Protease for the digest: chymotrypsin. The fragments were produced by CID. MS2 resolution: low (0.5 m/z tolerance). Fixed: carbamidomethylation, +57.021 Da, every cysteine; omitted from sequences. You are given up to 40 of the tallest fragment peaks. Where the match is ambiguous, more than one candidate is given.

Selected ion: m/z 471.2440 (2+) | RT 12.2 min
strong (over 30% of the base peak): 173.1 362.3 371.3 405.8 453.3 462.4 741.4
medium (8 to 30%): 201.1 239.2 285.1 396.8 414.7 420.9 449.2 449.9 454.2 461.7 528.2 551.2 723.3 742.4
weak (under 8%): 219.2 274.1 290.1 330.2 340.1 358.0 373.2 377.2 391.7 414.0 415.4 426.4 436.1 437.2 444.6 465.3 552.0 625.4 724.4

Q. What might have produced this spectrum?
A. TVGRHGDSL
Reliability: firm

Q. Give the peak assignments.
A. {"219.2": "y2", "528.2": "y5", "741.4": "y7", "371.3": "y7^2", "420.9": "y8^2", "201.1": "b2", "414.0": "b4", "551.2": "b5", "723.3": "b7", "405.8": "b8^2", "373.2": "y4-H2O", "173.1": "a2", "362.3": "b7^2 or y7-H2O^2", "462.4": "p-H2O^2", "552.0": "b5 M+1", "742.4": "y7 M+1"}

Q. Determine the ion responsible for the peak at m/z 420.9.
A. m/z 420.9 represents y8^2, namely the last 8 residues (VGRHGDSL), charge 2+.

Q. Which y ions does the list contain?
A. y2, y5, y7 and y8.

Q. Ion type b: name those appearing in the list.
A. b2, b4, b5, b7 and b8.

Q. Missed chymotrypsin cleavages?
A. Count: 0.